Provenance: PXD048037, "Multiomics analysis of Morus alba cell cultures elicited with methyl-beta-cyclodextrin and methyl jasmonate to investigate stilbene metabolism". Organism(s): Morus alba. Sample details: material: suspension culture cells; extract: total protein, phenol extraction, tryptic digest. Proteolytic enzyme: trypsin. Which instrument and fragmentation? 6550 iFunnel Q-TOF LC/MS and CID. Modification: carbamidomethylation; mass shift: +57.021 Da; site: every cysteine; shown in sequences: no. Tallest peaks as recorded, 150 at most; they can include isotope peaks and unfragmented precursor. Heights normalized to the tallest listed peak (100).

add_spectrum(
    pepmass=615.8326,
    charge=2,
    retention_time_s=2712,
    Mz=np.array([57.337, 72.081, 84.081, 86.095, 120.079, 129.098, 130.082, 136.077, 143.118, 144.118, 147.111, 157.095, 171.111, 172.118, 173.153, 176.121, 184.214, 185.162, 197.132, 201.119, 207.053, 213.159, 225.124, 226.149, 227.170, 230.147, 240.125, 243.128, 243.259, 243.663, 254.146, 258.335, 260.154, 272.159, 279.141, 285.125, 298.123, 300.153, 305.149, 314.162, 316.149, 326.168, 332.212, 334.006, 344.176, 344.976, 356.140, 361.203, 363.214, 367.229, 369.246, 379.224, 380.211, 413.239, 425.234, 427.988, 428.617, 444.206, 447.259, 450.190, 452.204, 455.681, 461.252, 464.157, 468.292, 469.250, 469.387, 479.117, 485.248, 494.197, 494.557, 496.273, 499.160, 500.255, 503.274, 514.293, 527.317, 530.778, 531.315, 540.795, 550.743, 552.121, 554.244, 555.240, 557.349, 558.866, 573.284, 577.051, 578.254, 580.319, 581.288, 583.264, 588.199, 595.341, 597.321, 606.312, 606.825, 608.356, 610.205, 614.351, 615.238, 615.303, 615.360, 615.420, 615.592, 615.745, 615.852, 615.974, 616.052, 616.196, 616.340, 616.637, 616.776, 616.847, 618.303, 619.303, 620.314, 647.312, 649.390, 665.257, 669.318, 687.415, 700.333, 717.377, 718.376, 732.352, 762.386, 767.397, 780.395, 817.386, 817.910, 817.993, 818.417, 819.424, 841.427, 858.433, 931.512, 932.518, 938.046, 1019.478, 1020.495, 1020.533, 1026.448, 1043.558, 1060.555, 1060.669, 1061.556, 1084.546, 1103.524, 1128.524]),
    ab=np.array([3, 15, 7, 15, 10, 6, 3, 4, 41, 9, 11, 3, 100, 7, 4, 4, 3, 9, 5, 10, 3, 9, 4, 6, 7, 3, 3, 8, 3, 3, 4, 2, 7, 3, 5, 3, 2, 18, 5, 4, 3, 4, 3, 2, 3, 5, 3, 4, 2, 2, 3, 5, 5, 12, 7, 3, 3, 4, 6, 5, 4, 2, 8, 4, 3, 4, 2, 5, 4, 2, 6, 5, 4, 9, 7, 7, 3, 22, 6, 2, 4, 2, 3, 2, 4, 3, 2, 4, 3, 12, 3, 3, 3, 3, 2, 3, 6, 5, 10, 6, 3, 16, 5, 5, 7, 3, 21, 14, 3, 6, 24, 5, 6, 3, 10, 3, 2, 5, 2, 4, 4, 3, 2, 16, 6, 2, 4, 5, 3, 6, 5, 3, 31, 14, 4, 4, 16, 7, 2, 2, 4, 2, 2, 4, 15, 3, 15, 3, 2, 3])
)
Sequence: AVELTVDQVEK (99%)
Elemental formula: C53H91N13O20 | Theoretical neutral mass: 1229.6503 Da | Explained intensity: 43% | Cleavages seen: 8 of 10 | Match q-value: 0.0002 | Order taken from the database: Q8-E10
Annotated peaks: 72.081 [Imm-V], 84.081 [Imm-K-NH3], 86.095 [Imm-L/I], 143.118 [a2], 147.111 [y1], 171.111 [b2], 272.159 [a3], 300.153 [b3], 316.149 [int(TVD)], 413.239 [b4], 444.206 [int(TVDQ)], 496.273 [b5-H2O], 503.274 [y4], 514.293 [b5], 530.778 [y9++], 580.319 [y10++], 595.341 [b6-H2O], 606.825 [precursor-H2O++], 618.303 [y5], 619.303 [y5 iso1], 717.377 [y6], 718.376 [y6 iso1], 818.417 [y7], 819.424 [y7 iso1], 931.512 [y8], 932.518 [y8 iso1], 1060.555 [y9], 1061.556 [y9 iso1], 1084.546 [b10]